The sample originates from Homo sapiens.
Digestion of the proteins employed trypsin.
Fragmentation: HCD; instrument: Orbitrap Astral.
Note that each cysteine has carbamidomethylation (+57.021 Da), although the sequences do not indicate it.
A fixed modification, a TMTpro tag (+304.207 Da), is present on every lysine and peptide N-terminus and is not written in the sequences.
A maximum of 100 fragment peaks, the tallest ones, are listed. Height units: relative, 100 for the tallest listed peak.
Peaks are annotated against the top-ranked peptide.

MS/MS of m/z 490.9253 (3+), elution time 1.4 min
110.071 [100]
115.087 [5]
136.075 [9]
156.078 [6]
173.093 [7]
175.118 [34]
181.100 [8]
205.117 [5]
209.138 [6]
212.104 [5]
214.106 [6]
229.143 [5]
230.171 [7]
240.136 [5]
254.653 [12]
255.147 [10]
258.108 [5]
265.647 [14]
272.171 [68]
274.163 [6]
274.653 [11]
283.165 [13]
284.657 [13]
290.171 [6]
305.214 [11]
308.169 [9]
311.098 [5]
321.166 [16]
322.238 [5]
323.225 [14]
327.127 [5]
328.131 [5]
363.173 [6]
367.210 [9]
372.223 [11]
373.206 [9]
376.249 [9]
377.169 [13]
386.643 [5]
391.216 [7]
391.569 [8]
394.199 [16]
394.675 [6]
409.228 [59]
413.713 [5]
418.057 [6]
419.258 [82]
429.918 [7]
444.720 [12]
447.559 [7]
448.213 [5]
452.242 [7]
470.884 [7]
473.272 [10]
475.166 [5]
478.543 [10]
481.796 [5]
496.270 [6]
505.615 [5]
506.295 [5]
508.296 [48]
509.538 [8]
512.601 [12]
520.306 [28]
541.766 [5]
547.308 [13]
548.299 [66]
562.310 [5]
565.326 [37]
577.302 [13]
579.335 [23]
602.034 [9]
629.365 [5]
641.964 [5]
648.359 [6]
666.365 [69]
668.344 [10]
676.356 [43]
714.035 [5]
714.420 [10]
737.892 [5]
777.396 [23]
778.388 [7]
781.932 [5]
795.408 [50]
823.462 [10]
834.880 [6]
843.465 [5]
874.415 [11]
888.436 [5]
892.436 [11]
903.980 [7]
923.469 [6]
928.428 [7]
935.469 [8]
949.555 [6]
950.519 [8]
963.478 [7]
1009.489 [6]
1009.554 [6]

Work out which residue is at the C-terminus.
R, that is, arginine.

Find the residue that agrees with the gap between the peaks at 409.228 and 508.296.
Peak-to-peak difference 99.068; matches valine (V), residue mass 99.068.

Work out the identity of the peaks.
* 175.118 = y1 +R
* 272.171 = y2 +P
* 409.228 = y3 +H
* 205.117 = y3++
* 508.296 = y4 +V
* 254.653 = y4++
* 579.335 = y5 +A
* 290.171 = y5++
* 666.365 = y6 +S
* 795.408 = y7 +E
* 923.469 = y8 +Q
* 419.258 = b1 +N
* 548.299 = b2 +E
* 676.356 = b3 +Q
* 892.436 = b5 +ES
* 963.478 = b6 +A
* 255.147 = y2-NH3
* 391.216 = y3-H2O
* 562.310 = y5-NH3
* 777.396 = y7-H2O
* 778.388 = y7-NH3
* 874.415 = b5-H2O
* 520.306 = a2
* 648.359 = a3
* 935.469 = a6
* 258.108 = internal EQ
* 308.169 = internal AVH
* 110.071 = imm(H)
* 305.214 = tag ion

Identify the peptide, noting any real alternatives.
1. NEQESAVHPR | confident

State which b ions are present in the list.
b1, b2, b3, b5 and b6.

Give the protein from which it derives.
Drebrin-like protein (DBNL, Q9UJU6), residues 249 to 258.

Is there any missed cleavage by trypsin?
No.